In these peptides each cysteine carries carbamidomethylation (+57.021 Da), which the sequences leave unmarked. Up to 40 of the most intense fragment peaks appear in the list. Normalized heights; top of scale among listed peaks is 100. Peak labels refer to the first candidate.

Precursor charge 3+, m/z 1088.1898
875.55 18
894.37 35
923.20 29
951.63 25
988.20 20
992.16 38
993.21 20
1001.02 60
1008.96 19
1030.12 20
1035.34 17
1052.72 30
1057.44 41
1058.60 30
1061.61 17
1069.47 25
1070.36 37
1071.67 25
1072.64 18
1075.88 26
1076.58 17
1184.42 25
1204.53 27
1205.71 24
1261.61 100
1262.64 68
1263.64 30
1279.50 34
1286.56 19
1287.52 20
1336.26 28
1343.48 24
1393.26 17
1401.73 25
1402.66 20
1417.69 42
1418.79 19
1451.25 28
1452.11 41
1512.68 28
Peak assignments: 875.55 (y16++), 894.37 (y8+), 923.20 (b17++ or y17-H2O++), 951.63 (b18++), 992.16 (b19-H2O++), 1001.02 (b19++), 1057.44 (y9+), 1058.60 (y9+ iso1), 1184.42 (b22++), 1204.53 (y10+), 1205.71 (y10+ iso1), 1261.61 (y11+), 1262.64 (y11+ iso1), 1286.56 (b12+), 1336.26 (b25-H2O++), 1401.73 (b26++), 1417.69 (y13+), 1418.79 (y13+ iso1), 1451.25 (b27++), 1512.68 (b14+)
Potential peptides: {"LGEAHSQTEMSDLIGQFGVGFYSSFLVADR isolated at M+1": "strong, 90%"}
Theoretical neutral mass: 3260.5448 Da | Matched intensity: 60% | Cleavages seen: 10 of 29 | Neutral mass: 3261.548 Da (M+1 peak) | Stretches of unproven order: L1-D12, G15-F17, S23-L26, A28-R30

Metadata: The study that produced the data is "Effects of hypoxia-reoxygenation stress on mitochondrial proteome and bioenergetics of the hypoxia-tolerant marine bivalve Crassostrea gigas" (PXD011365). Organism: Magallana gigas. The protease here was trypsin. Fragment m/z values are accurate only to about 0.5.